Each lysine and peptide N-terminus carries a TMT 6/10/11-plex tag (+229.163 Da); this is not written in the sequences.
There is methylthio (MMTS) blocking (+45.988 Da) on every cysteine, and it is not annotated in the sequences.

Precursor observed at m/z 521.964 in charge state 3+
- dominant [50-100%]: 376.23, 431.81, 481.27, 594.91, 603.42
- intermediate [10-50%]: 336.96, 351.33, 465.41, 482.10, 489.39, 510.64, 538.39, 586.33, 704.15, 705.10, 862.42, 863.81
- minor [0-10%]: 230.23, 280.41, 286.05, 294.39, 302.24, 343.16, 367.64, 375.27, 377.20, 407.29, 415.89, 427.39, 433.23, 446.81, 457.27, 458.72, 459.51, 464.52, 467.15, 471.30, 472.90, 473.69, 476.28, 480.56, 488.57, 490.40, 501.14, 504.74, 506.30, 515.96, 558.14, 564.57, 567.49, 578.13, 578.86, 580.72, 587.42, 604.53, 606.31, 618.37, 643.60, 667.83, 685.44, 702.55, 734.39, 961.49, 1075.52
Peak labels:
- y1 +K, 376.23
- y2 +I, 489.39
- y3 +N, 603.42
- y4 +V, 702.55
- y5 2+ +Q, 415.89
- b2 +NI, 457.27
- b3 +C, 606.31
- b4 +Q, 734.39
- b4 2+, 367.64
- b5 +Q, 862.42
- b5 2+, 431.81
- b6 +V, 961.49
- b6 2+, 481.27
- b7 +N, 1075.52
- b7 2+, 538.39
- b8 2+ +I, 594.91
- p-H2O 3+, 515.96
- y1 isotope, 377.20
- y2 isotope, 490.40
- y3 isotope, 604.53
Best match: NICQQVNIK
Certainty: very high, 99%
Chemical formula: C61[13C]8H120N16[15N]2O18S2
Theoretical neutral mass: 1562.8678 Da
Matched intensity: 60%
Protein: Eukaryotic translation initiation factor 3 subunit A (EIF3A, Q14152)

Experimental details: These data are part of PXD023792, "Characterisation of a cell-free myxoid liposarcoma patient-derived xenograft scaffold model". This one is from Homo sapiens. Sample conditions: material: decellularised tumour scaffold; clinical group: myxoid liposarcoma. Proteolytic enzyme: trypsin. MS2 spectra: CID, acquired on Orbitrap Fusion. Fragment m/z values are accurate only to about 0.5.